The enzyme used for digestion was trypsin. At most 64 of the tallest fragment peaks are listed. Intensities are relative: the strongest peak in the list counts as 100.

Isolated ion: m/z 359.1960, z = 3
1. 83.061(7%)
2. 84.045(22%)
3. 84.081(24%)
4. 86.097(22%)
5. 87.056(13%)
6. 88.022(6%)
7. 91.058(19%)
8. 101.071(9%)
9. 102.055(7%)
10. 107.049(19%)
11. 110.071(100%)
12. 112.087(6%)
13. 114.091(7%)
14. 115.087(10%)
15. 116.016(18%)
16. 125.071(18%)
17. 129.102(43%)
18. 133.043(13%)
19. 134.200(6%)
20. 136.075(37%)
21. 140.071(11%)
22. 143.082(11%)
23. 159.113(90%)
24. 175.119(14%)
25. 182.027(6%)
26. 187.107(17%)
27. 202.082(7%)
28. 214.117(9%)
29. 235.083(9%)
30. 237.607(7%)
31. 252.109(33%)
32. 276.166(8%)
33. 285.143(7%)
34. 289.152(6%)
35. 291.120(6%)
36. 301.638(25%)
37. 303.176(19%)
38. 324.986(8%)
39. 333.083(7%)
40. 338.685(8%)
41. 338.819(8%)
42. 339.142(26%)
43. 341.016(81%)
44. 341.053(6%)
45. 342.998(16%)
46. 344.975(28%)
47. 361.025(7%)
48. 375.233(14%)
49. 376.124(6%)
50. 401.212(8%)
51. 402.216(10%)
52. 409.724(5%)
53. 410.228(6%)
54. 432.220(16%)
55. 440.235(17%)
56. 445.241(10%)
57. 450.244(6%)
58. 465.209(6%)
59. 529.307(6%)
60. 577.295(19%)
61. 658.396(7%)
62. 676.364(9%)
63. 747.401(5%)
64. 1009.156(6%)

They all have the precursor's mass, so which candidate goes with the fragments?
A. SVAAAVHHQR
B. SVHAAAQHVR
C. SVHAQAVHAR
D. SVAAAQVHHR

Which one? A, SVAAAVHHQR. b and y ions matched to peaks: 11 for A, 3 for B, 3 for C and 7 for D.

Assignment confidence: 99%
Fragment assignments: 84.045 -> Q-NH3 immonium | 101.071 -> Q immonium | 110.071 -> H immonium | 112.087 -> R-NH3 immonium | 159.113 -> a2 | 175.119 -> y1 | 187.107 -> b2 | 214.117 -> int AAA | 289.152 -> y4 2+ | 303.176 -> y2 | 338.685 -> y5 2+ | 401.212 -> y7-NH3 2+ | 409.724 -> y7 2+ | 410.228 -> y7 2+ isotope | 440.235 -> y3 | 445.241 -> y8 2+ | 577.295 -> y4 | 676.364 -> y5 | 747.401 -> y6